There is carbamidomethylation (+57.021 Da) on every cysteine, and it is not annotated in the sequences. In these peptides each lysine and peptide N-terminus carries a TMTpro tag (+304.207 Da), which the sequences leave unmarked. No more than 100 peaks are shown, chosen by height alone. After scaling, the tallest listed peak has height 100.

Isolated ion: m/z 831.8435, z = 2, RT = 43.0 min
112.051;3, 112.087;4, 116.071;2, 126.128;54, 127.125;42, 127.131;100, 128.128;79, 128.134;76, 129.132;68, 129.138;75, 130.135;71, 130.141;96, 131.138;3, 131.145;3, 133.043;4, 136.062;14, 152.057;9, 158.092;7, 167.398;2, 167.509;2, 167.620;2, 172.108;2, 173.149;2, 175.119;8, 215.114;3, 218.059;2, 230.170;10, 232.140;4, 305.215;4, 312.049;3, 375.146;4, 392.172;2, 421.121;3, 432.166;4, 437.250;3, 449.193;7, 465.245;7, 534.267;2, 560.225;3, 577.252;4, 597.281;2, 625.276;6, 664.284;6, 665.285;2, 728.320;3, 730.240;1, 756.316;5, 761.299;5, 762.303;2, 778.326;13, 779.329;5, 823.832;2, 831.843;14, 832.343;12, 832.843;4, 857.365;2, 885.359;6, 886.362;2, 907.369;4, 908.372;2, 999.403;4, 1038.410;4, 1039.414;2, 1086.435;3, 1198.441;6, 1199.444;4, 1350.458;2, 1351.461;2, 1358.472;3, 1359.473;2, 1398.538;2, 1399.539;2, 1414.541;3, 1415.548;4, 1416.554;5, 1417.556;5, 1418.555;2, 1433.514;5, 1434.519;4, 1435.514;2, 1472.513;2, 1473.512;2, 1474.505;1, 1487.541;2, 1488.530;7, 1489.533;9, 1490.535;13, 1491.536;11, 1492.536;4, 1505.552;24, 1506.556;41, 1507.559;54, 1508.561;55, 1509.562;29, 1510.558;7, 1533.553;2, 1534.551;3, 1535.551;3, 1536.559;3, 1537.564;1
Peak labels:
m/z 112.09: imm R-NH3
m/z 126.13: reporter ion
m/z 127.13: reporter ion
m/z 127.13: reporter ion
m/z 128.13: reporter ion
m/z 128.13: reporter ion
m/z 129.13: reporter ion
m/z 129.14: reporter ion
m/z 130.14: reporter ion
m/z 130.14: reporter ion
m/z 131.14: reporter ion
m/z 131.15: reporter ion
m/z 133.04: imm C(cam)
m/z 158.09: y1-NH3
m/z 175.12: y1
m/z 215.11: y2-NH3
m/z 232.14: y2
m/z 305.22: tag ion
m/z 375.15: y3-NH3
m/z 392.17: y3
m/z 421.12: int(CME)
m/z 432.17: y4-NH3
m/z 437.25: a1
m/z 449.19: y4
m/z 465.25: b1
m/z 560.23: y5-NH3
m/z 577.25: y5
m/z 597.28: a2
m/z 625.28: b2
m/z 664.28: y6
m/z 665.29: y6+i
m/z 728.32: a3
m/z 756.32: b3
m/z 761.30: y7-NH3
m/z 762.30: y7-NH3+i
m/z 778.33: y7
m/z 779.33: y7+i
m/z 831.84: prec²⁺
m/z 832.34: prec²⁺+i
m/z 832.84: prec²⁺+2i
m/z 857.37: a4
m/z 885.36: b4
m/z 886.36: b4+i
m/z 907.37: y8
m/z 908.37: y8+i
m/z 999.40: b5
m/z 1038.41: y9
m/z 1039.41: y9+i
m/z 1086.44: b6
m/z 1198.44: y10
m/z 1199.44: y10+i
Plausible peptides:
#1 CCMENSQGCGR: 0.99
Modified residues: only the fixed ones | Share of listed intensity explained: 70% | Protein: Tetraspanin-9 (TSPAN9, O75954) | Position in protein: 169-179 | Neutral mass: 1661.672 Da | Residues the ladder does not order: none

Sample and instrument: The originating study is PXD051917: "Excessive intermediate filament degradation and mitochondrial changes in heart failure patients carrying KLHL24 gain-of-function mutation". Organism(s): Homo sapiens. Digested with trypsin. Fragmentation by HCD; spectra measured on Orbitrap Exploris 480.